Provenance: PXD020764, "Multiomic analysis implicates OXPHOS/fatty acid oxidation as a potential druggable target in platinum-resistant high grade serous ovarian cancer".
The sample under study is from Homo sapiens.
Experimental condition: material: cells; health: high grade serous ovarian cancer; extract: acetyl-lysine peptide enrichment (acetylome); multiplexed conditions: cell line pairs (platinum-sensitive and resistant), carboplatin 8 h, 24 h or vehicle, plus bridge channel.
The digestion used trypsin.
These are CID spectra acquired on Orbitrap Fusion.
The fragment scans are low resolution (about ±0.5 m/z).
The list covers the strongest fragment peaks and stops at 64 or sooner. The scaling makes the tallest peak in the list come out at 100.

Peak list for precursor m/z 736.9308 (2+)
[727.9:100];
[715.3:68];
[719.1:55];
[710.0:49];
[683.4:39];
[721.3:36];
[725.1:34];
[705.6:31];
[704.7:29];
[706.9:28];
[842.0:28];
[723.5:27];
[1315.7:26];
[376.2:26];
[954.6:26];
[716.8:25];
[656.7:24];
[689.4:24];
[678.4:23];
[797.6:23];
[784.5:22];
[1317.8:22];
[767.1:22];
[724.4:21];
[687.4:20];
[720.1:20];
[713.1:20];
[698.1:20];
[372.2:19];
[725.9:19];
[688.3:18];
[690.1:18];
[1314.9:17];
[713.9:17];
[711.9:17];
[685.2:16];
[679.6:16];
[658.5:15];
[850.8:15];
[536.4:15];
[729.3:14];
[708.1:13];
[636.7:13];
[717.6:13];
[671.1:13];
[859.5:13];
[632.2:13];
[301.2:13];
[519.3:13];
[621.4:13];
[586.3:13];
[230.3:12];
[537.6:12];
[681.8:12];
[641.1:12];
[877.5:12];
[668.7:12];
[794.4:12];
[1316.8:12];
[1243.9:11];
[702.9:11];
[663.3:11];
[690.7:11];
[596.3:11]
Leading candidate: [+229.1629]-AAFK[+42.0106]TSYGK[+229.1629] (prob. 99%)
PTMs: a TMT 6/10/11-plex tag on the N-terminus, acetylation on K4 and a TMT 6/10/11-plex tag on K9 | Monoisotopic mass: 1471.8441 Da | Error: +2.0 ppm | Share of listed intensity explained: 23% | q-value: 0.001 | From protein: Annexin A7 (ANXA7, P20073) | Protein positions: 225-233 | Observed mass: 1471.847 Da
Ions assigned:
ion	m/z
y1	376.2
y3	596.3
y4	683.4
y5	784.5
y6	954.6
b1	301.2
b2	372.2
b3	519.3
b4	689.4
b6	877.5
b6-H2O	859.5
prec-H2O(2+)	727.9